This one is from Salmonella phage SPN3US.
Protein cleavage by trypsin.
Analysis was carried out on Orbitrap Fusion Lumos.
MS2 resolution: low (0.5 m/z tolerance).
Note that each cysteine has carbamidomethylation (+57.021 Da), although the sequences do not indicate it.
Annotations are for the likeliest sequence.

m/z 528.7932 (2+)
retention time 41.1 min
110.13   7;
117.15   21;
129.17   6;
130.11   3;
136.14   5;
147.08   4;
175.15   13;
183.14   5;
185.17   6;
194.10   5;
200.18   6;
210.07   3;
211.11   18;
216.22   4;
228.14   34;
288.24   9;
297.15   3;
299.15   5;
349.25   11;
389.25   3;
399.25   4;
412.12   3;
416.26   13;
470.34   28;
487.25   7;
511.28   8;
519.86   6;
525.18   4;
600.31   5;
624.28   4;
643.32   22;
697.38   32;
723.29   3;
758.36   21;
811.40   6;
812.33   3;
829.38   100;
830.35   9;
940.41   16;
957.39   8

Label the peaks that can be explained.
mz,ion
175.15,y1 +R
288.24,y2 +L
416.26,y3 +Q
643.32,y5 +NL
758.36,y6 +D
829.38,y7 +A
957.39,y8 +Q
228.14,b2 +VQ
299.15,b3 +A
399.25,y3-NH3
811.40,y7-H2O
940.41,y8-NH3
470.34,y8-H2O^2+
210.07,b2-H2O
211.11,b2-NH3
624.28,b6-NH3
200.18,a2
511.28,b5-NH3 or y4-H2O
519.86,parent-H2O^2+
830.35,y7 M+1

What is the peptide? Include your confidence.
#1 VQADNLQLR (confidence 99%)

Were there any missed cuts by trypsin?
No missed sites.